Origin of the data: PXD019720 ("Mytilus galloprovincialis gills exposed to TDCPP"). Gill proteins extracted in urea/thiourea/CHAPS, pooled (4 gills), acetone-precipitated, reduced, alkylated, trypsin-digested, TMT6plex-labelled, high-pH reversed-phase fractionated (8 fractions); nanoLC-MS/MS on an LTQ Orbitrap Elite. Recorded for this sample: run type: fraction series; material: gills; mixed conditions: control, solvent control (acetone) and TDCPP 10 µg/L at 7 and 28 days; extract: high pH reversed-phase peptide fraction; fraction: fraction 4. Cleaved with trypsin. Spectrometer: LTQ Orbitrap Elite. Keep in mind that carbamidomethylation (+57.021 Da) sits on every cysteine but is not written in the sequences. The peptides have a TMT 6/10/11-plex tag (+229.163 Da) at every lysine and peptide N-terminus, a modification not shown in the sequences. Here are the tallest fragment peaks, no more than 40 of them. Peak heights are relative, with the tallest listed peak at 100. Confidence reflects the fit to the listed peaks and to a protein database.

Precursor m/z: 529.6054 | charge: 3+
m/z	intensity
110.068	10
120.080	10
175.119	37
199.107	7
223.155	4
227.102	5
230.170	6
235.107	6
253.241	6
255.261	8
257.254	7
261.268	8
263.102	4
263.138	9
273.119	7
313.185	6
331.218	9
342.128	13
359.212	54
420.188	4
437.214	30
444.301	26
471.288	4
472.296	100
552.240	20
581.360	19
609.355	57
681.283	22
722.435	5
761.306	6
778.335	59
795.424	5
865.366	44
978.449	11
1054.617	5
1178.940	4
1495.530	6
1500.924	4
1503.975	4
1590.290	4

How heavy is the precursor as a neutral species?
1585.794 Da, which is the difference m/z − 1.00728 multiplied by 3.

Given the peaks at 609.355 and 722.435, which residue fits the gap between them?
With a residue mass of 113.084, leucine or isoleucine (L/I) matches the gap of 113.080.

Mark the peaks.
175.119 = y(1) +R, 437.214 = y(3) +FD, 552.240 = y(4) +D, 681.283 = y(5) +E, 778.335 = y(6) +P, 865.366 = y(7) +S, 978.449 = y(8) +L, 359.212 = b(1) +E, 472.296 = b(2) +I, 609.355 = b(3) +H, 722.435 = b(4) +L, 273.119 = y(2)-NH3, 420.188 = y(3)-NH3, 761.306 = y(6)-NH3, 331.218 = a(1), 444.301 = a(2), 581.360 = a(3), 199.107 = int PE-CO, 227.102 = int PE, 235.107 = int DF-CO, 263.102 = int DF, 342.128 = int PED, 120.080 = F immonium, 230.170 = tag ion

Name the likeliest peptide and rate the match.
EIHLSPEDFDR
Probability: 0.99

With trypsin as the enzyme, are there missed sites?
The peptide contains none.

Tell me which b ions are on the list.
b1, b2, b3 and b4.

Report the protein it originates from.
Advillin (MGAL_10B008156, A0A8B6BW94), residues 595 to 605.

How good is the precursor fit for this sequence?
The mass error is +0.3 ppm, as the calculated m/z is 529.6053.